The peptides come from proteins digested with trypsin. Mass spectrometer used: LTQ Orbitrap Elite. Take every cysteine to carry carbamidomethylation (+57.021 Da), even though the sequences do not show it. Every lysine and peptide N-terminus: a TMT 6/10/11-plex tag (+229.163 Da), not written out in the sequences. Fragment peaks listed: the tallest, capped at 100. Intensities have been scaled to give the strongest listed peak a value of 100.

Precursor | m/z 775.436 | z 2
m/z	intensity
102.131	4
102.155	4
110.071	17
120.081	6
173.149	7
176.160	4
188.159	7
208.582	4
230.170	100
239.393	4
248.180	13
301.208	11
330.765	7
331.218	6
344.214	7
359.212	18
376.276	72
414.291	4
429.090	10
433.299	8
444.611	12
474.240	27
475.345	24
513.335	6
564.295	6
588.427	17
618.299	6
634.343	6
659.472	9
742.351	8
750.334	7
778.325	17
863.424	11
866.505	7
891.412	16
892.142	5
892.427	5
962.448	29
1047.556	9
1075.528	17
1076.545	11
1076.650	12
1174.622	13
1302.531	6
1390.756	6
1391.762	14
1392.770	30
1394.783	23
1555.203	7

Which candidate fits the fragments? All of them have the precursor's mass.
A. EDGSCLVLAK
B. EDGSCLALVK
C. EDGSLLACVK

Chosen: B (EDGSCLALVK). How many b and y ions does each candidate match? 8 for A, 12 for B and 7 for C.

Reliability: secure
Peak assignments:
376.276  y1
475.345  y2
588.427  y3
659.472  y4
1076.650  y8
359.212  b1
474.240  b2
618.299  b4
778.325  b5
891.412  b6
962.448  b7
1075.528  b8
1174.622  y9-17
331.218  a1
750.334  a5
230.170  cleaved tag